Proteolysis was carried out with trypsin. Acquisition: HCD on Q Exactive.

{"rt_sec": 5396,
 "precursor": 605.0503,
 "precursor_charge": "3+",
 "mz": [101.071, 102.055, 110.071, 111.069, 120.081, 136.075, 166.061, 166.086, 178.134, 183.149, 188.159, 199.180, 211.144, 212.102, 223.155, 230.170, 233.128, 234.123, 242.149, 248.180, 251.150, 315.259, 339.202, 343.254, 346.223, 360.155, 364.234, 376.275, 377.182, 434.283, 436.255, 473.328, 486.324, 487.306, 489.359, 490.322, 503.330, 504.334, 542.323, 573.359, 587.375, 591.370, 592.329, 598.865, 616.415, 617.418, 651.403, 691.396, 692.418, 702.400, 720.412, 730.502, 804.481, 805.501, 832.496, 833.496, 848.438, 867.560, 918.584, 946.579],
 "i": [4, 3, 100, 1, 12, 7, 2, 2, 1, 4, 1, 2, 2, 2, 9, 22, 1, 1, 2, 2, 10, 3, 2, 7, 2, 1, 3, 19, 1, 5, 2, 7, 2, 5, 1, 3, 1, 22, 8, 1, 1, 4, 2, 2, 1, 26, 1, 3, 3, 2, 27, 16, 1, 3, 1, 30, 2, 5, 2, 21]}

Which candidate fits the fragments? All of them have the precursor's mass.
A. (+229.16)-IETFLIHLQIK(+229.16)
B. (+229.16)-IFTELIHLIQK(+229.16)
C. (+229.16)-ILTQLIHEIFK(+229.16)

(+229.16)-IFTELIHLIQK(+229.16), listed as B. Ion matches (b and y): 12 for A, 14 for B and 2 for C.

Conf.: 99%
Marked peaks:
ion	m/z
y1	376.275
y2	504.334
y3	617.418
y4	730.502
y5	867.560
y5(2+)	434.283
b1	343.254
b2	490.322
b3	591.370
b4	720.412
b5	833.496
b6	946.579
b7(2+)	542.323
b8(2+)	598.865
y2-H2O	486.324
y2-NH3	487.306
b3-H2O	573.359
b4-H2O	702.400
a1	315.259
a4	692.418
a5	805.501
a6	918.584
internal IH-CO	223.155
internal IQ	242.149
internal IH	251.150
internal LIH	364.234
immonium Q	101.071
immonium E	102.055
immonium H	110.071
immonium F	120.081
intact tag	230.170